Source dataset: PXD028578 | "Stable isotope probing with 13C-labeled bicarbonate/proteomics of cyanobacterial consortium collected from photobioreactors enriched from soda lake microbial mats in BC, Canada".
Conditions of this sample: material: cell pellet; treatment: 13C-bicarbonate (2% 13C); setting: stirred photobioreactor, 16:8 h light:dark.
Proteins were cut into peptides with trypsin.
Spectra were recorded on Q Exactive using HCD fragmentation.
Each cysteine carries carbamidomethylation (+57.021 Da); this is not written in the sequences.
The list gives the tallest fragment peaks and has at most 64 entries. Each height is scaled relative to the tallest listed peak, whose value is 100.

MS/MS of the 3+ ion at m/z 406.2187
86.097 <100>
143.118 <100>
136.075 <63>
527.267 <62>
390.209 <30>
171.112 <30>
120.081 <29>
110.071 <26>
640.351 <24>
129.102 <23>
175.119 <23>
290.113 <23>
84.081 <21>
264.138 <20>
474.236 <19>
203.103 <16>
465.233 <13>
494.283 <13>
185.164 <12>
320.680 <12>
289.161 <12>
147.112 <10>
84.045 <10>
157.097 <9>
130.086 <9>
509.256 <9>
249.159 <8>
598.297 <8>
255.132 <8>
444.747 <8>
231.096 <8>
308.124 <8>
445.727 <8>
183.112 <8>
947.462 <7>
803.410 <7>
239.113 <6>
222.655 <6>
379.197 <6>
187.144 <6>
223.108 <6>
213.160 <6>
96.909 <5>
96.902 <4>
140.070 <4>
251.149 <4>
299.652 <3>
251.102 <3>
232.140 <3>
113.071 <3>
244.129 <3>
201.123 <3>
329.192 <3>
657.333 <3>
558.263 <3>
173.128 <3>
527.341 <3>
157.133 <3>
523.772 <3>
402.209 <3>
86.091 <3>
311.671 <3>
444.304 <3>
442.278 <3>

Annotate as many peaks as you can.
mz,ion
175.119,y1
232.140,y2
289.161,y3
390.209,y4
527.267,y5
264.138,y5(2+)
640.351,y6
320.680,y6(2+)
803.410,y7
402.209,y7(2+)
445.727,y8(2+)
947.462,y9
474.236,y9(2+)
523.772,y10(2+)
171.112,b2
509.256,y5-18
255.132,y5-18(2+)
311.671,y6-18(2+)
465.233,y9-18(2+)
143.118,a2
129.102,VG-28 internal
157.097,VG internal
185.164,LV-28 internal
213.160,LV internal
223.108,SY-28 internal
239.113,HT internal
244.129,VGS internal
251.102,SY internal
251.149,IH internal
290.113,GSY-18 internal
308.124,GSY internal
86.097,L/I immonium
110.071,H immonium
136.075,Y immonium

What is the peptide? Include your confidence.
GLVGSYIHTGGR (0.99)

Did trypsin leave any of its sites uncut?
No.

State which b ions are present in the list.
b2.

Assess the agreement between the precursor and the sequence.
-1.4 ppm, based on a calculated m/z of 406.2193.